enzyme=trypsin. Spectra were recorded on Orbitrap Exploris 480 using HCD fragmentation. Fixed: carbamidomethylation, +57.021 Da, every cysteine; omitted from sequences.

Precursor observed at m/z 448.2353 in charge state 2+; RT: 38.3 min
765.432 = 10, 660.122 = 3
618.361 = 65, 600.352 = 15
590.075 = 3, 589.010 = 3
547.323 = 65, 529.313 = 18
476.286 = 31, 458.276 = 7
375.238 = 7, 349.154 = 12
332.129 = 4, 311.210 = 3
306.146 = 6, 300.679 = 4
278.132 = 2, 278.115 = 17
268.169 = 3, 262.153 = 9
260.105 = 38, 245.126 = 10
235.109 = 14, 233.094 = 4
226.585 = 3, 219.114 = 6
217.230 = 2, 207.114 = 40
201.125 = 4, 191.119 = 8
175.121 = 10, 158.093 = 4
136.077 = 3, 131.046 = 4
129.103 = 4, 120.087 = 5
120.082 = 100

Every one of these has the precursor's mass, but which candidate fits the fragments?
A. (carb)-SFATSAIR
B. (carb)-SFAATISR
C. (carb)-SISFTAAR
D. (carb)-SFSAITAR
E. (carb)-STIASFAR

Answer: B
How many b and y ions match? 7 for A, 10 for B, 3 for C, 5 for D and 3 for E.

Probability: 90%
Explained peaks:
imm F	120.082
b1+	131.046
y1-NH3+	158.093
y1+	175.121
internal-FA-CO	191.119
internal-IS	201.125
internal-FA	219.114
y2-NH3+	245.126
b2-H2O+	260.105
y2+	262.153
b2+	278.115
y6-H2O++	300.679
b3+	349.154
y3+	375.238
y4-H2O+	458.276
y4+	476.286
y5-H2O+	529.313
y5+	547.323
y6-H2O+	600.352
y6+	618.361
y7+	765.432